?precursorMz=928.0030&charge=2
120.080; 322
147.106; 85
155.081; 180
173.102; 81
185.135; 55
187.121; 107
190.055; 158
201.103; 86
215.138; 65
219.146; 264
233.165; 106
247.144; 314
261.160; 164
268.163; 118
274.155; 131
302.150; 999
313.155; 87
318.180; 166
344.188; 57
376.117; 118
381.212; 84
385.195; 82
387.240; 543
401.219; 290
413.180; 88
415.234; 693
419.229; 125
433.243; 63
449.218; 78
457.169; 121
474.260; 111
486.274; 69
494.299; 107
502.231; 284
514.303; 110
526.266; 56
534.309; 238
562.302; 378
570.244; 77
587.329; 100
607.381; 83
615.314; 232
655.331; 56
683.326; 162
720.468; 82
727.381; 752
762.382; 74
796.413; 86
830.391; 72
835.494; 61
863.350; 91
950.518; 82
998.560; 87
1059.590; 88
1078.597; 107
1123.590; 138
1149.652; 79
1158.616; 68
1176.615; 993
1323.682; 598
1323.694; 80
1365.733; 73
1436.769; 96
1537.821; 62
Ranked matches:
  VFATIFPEDDLLLSFK: 0.90
Mods: none; Precursor mass error: +5.4 ppm; Matched intensity: 35%; Stretches of unproven order: V1-F2, P7-E8, S14-K16
Peak assignments: 381.212 (y3) | 494.299 (y4) | 607.381 (y5) | 720.468 (y6) | 835.494 (y7) | 950.518 (y8) | 1176.615 (y10) | 1323.682 (y11) | 1436.769 (y12) | 1537.821 (y13) | 247.144 (b2) | 318.180 (b3) | 419.229 (b4) | 1158.616 (y10-H2O) | 796.413 (y14-NH3 2+) | 401.219 (b4-H2O) | 514.303 (b5-H2O) | 433.243 (int. FATI) | 570.244 (int. PEDDL) | 683.326 (int. PEDDLL) | 120.080 (F immonium)

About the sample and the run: The proteins had been digested by trypsin.